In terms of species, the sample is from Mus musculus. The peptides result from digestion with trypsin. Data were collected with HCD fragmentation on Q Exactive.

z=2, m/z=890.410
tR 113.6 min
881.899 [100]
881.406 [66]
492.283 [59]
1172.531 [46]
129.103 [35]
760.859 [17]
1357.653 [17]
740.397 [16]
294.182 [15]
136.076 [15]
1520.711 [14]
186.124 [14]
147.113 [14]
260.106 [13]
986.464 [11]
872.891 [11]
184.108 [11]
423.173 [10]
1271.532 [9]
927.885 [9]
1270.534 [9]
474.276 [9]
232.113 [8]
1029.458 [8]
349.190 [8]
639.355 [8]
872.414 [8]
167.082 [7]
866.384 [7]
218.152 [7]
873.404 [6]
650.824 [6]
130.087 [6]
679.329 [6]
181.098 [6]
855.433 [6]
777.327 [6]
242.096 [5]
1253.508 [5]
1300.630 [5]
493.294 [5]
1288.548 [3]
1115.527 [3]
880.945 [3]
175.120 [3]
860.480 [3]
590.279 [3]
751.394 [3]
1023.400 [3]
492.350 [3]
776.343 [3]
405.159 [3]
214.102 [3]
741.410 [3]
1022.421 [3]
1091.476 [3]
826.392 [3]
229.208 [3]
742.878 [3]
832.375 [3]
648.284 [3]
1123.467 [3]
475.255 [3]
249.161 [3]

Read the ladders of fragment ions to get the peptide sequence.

Since the precursor at m/z 890.410 has charge 2+, its neutral mass is 1778.805 Da.

y ions: C-terminus first, starting mass water plus a proton (19.018):
y1 147.113: +128.095 = K
y2 294.182: +147.069 = F
y4 492.283: +198.101 = a gap, perhaps P + T
y5 639.355: +147.072 = F
y6 740.397: +101.042 = T
y7 855.433: +115.036 = D
y8 986.464: +131.031 = M
y? 1172.531: +186.067 = a gap, perhaps W, or A + D, or E + G
y? 1300.630: +128.099 = K
y? 1357.653: +57.023 = G
y? 1520.711: +163.058 = Y
Between the last y ion and the whole peptide (MH+): 259.10 = a gap, perhaps C(+57.02) + V, or M + Q

Starting from a proton (1.007), the b series reads from the N-terminus:
b2 260.106: +259.099 = a gap, perhaps C(+57.02) + V, or M + Q
b3 423.173: +163.067 = Y
b? 1288.548: +865.375 = a gap of unknown composition

Putting the steps together: [259.099]YGK[186.067]MDTF[198.101]FK. This is not a full sequence.

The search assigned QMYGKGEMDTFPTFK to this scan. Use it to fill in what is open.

Gap 259.099 -> QM (259.099)
Gap 186.067 -> GE (186.064)
Gap 198.101 -> PT (198.100)
Calculated mass 1778.801 Da; observed 1778.805 Da.

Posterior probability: 99%
Assigned peaks: 881.90 = precursor-NH3^2+, 881.41 = precursor-H2O^2+, 492.28 = y4, 1172.53 = y10, 129.10 = y1-H2O, 760.86 = y13^2+, 1357.65 = y12, 740.40 = y6, 294.18 = y2, 136.08 = immonium Y, 1520.71 = y13, 186.12 = internal GK, 147.11 = y1, 260.11 = b2, 986.46 = y8, 423.17 = b3, 1271.53 = b11-NH3, 1270.53 = b11-H2O, 474.28 = y4-H2O, 232.11 = a2, 349.19 = internal YGK, 639.36 = y5, 650.82 = y11^2+, 130.09 = y1-NH3, 679.33 = y12^2+, 855.43 = y7, 777.33 = b7-NH3, 242.10 = b2-H2O, 1300.63 = y11, 1288.55 = b11, 1115.53 = y9, 590.28 = b5-H2O, 1023.40 = b9-NH3, 776.34 = b7-H2O, 405.16 = b3-H2O, 1022.42 = b9-H2O, 826.39 = y14^2+, 648.28 = b6-NH3, 1123.47 = b10-H2O, 475.26 = y4-NH3